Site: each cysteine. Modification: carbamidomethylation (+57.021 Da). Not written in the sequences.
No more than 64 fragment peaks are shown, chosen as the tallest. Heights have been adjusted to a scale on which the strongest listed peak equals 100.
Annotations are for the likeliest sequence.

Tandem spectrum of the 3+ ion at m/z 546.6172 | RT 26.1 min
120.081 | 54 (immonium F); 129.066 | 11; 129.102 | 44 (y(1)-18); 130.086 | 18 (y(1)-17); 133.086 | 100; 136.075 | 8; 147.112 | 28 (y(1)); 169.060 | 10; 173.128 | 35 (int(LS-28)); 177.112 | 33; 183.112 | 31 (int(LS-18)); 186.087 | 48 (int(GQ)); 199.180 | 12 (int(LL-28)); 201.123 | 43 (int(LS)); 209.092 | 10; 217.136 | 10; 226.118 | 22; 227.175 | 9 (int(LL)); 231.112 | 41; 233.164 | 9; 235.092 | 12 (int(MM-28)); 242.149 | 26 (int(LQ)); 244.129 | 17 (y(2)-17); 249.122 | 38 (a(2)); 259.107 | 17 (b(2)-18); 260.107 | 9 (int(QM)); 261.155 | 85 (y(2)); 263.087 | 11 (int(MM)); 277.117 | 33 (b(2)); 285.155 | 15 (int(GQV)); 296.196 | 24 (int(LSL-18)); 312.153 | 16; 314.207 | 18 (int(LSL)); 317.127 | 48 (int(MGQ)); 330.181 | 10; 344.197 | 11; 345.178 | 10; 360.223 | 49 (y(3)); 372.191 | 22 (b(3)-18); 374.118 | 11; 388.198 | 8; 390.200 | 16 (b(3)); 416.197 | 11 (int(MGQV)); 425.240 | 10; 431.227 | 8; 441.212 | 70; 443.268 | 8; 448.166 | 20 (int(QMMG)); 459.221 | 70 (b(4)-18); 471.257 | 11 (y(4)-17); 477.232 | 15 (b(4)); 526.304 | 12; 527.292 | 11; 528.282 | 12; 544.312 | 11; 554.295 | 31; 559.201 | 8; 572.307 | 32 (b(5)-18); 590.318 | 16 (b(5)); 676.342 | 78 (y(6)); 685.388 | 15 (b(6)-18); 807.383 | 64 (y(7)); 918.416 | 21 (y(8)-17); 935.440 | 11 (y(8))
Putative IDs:
1) EFLSLLQMMGQVNK [99%]
PTMs: none | Calculated mass: 1636.8317 Da | Error: -1.2 ppm | Share of listed intensity explained: 69% | Bonds covered: 10 of 13 | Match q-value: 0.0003 | From protein: Cytochrome P450 2A12 (Cyp2a12, P56593) | Residues: 196-209 | Order taken from the database: E1-F2, M9-Q11

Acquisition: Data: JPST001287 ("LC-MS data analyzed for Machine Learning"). The sample comes from Mus musculus. The sample: strain: C57BL/6; material: liver; health: healthy adult male; extract: tryptic and Lys-C peptides. Digestion was done with trypsin. Instrument: Q Exactive.